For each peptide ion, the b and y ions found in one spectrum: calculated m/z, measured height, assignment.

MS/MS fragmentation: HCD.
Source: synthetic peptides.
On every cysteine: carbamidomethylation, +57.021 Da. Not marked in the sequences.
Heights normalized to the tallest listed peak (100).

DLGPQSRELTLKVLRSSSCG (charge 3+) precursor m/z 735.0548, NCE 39
229.118 42 <b2>
236.070 20 <y2>
286.140 12 <b3>
323.102 5 <y3>
598.283 8 <b6>
653.267 11 <y6>
754.384 7 <b7>
766.351 59 <y7>
846.957 7 <y15^2>
865.420 100 <y8>
883.427 11 <b8>
897.515 8 <b16^2>
910.986 6 <y16^2>
959.512 33 <y17^2>
988.023 70 <y18^2>
993.515 52 <y9>
996.511 7 <b9>
1097.559 15 <b10>
1106.599 15 <y10>
1207.646 6 <y11>
1210.643 7 <b11>

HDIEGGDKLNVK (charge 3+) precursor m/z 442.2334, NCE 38
127.050 1 <b2^2>
147.113 38 <y1>
246.181 15 <y2>
248.114 3 <b4^2>
253.093 100 <b2>
301.205 2 <y5^2>
358.719 2 <y6^2>
360.224 19 <y3>
366.177 45 <b3>
387.229 2 <y7^2>
415.740 4 <y8^2>
473.308 26 <y4>
480.261 2 <y9^2>
483.238 6 <b9^2>
495.220 22 <b4>
540.259 6 <b10^2>
552.241 7 <b5>
601.403 8 <y5>
609.263 8 <b6>
716.430 3 <y6>
724.290 30 <b7>
773.452 3 <y7>
830.473 8 <y8>
852.385 5 <b8>
959.516 5 <y9>

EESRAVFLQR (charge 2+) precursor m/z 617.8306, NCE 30
175.119 29 <y1>
488.788 100 <y8^2>
553.309 29 <y9^2>
563.330 14 <y4>
662.398 7 <y5>
733.436 14 <y6>
819.400 7 <b7>
932.484 14 <b8>
1060.542 14 <b9>

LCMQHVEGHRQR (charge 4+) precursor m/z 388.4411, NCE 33
175.119 14 <y1>
274.122 6 <b2>
298.672 3 <y4^2>
303.178 5 <y2>
327.183 27 <y5^2>
340.181 18 <y8^3>
382.867 2 <y9^3>
391.704 30 <y6^2>
426.548 6 <y10^3>
441.239 55 <y7^2>
459.279 1 <y3>
479.891 20 <y11^3>
509.768 100 <y8^2>
573.797 63 <y9^2>
596.338 1 <y4>
639.318 24 <y10^2>
653.359 8 <y5>
782.402 5 <y6>
881.470 2 <y7>

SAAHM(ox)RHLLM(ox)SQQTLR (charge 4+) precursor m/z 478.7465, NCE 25
159.076 7 <b2>
175.119 13 <y1>
259.158 1 <y4^2>
288.203 18 <y2>
345.184 2 <b9^3>
389.251 68 <y3>
394.195 48 <b10^3>
404.188 8 <b7^2>
423.206 24 <b11^3>
460.730 16 <b8^2>
465.892 23 <b12^3>
508.578 2 <b13^3>
517.309 100 <y4>
579.956 6 <b15^3>
590.789 46 <b10^2>
634.305 32 <b11^2>
698.335 30 <b12^2>
732.400 4 <y6>
762.364 4 <b13^2>

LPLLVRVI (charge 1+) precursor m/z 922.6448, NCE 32
211.144 29 <b2>
324.228 74 <b3>
387.271 13 <y3>
437.312 48 <b4>
486.340 11 <y4>
536.381 20 <b5>
692.482 69 <b6>
791.550 28 <b7>
809.561 100 <y7>